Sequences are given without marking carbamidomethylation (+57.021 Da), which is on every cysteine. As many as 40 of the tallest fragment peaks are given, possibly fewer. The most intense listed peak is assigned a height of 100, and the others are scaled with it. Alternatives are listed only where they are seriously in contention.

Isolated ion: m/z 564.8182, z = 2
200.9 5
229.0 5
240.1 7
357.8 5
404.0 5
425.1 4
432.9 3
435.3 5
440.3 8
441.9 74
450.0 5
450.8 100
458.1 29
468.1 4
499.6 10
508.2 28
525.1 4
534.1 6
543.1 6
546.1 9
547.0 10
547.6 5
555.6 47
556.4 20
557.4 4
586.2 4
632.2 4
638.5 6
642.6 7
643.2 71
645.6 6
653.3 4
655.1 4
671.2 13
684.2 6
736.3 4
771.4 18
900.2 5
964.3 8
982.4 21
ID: LDEKGQPTLK
Reliability: 0.99
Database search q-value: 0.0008
Species: Trichococcus patagoniensis
Observed mass: 1127.622 Da
Stretches of unproven order: P7-L9
Fragment annotation: 586.2 (y5), 643.2 (y6 +G), 771.4 (y7 +K), 450.8 (y8++ +E), 508.2 (y9++ +D), 229.0 (b2 +LD), 543.1 (b5 +EKG), 671.2 (b6 +Q), 982.4 (b9 +PTL), 440.3 (y4-H2O), 441.9 (y8-H2O++), 468.1 (b4-H2O), 525.1 (b5-H2O), 653.3 (b6-H2O), 964.3 (b9-H2O), 458.1 (y4 or a4), 555.6 (prec-H2O++)

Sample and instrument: The specimen is from Trichococcus patagoniensis. Conditions of this sample: strain: DSM 18806T; material: cells; treatment: growth at 30 °C; extract: French press lysate, in-gel tryptic digest; fraction: gel slice b. Protease: trypsin. Setup: LTQ Orbitrap, CID. The fragment scans are low resolution (about ±0.5 m/z).